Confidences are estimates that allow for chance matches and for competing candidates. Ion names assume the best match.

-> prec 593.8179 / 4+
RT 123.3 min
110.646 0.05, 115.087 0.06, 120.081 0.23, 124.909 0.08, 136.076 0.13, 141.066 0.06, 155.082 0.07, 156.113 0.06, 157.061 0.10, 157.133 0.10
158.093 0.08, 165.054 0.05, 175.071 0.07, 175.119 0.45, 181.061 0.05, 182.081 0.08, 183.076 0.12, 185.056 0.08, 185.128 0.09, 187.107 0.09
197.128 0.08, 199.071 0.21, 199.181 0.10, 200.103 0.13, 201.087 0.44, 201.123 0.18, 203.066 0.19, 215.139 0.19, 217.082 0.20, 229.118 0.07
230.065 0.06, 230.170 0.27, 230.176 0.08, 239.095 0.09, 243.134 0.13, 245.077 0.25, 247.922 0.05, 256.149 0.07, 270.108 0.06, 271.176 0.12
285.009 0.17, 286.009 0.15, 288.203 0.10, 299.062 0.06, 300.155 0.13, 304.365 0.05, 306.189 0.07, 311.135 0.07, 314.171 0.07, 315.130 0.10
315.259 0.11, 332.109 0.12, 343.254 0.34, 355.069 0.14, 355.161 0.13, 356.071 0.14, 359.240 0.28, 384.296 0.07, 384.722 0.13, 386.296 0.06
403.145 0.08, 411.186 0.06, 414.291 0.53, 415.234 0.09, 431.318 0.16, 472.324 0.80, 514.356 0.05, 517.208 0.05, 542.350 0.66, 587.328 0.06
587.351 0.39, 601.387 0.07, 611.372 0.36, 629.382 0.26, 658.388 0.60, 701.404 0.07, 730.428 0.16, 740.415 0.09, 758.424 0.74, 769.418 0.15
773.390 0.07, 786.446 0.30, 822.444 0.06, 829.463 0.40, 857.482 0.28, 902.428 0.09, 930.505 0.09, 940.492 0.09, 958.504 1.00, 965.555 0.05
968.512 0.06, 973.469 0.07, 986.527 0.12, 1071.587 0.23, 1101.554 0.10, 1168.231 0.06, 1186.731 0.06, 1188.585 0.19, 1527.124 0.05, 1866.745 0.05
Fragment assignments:
175.119 → y1+ +R
288.203 → y2+ +L
359.240 → y3+ +A
472.324 → y4+ +L
587.351 → y5+ +D
658.388 → y6+ +A
786.446 → y7+ +Q
857.482 → y8+ +A
986.527 → y9+ +E
1101.554 → y10+ +D
1188.585 → y11+ +S
343.254 → b1+ +(+229.16)-I
414.291 → b2+ +A
542.350 → b3+ +Q
629.382 → b4+ +S
758.424 → b5+ +E
829.463 → b6+ +A
958.504 → b7+ +E
1071.587 → b8+ +L
158.093 → y1-NH3+
271.176 → y2-NH3+
769.418 → y7-NH3+
384.722 → y7-H2O++
968.512 → y9-H2O+
611.372 → b4-H2O+
740.415 → b5-H2O+
940.492 → b7-H2O+
315.259 → a1+
386.296 → a2+
514.356 → a3+
601.387 → a4+
730.428 → a5+
930.505 → a7+
157.133 → internal-LA-CO
175.071 → internal-SD-CO
183.076 → internal-EA-H2O
185.056 → internal-SD-H2O
185.128 → internal-LA
199.071 → internal-SE-H2O
200.103 → internal-AQ
201.087 → internal-EA
201.123 → internal-IS
203.066 → internal-SD
215.139 → internal-EL-CO
217.082 → internal-SE
229.118 → internal-DL
243.134 → internal-EL
245.077 → internal-DE
300.155 → internal-ADL
314.171 → internal-AEL
315.130 → internal-QAD
332.109 → internal-SDE
403.145 → internal-SDEA
230.170 → tag ion
Peptide: (+229.16)-IAQSEAELISDEAQADLALR, probability 99%
Modified residues: a TMT 6/10/11-plex tag on the N-terminus
Calculated mass: 2371.2434 Da
Share of listed intensity explained: 77%
Protein: Unconventional myosin-VI (MYO6, Q9UM54)
Neutral mass: 2371.242 Da

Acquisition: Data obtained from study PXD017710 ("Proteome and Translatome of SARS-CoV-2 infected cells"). The sample analysed here came from Homo sapiens. Digestion: trypsin. Instrument used: Q Exactive HF. Fragmentation used: HCD.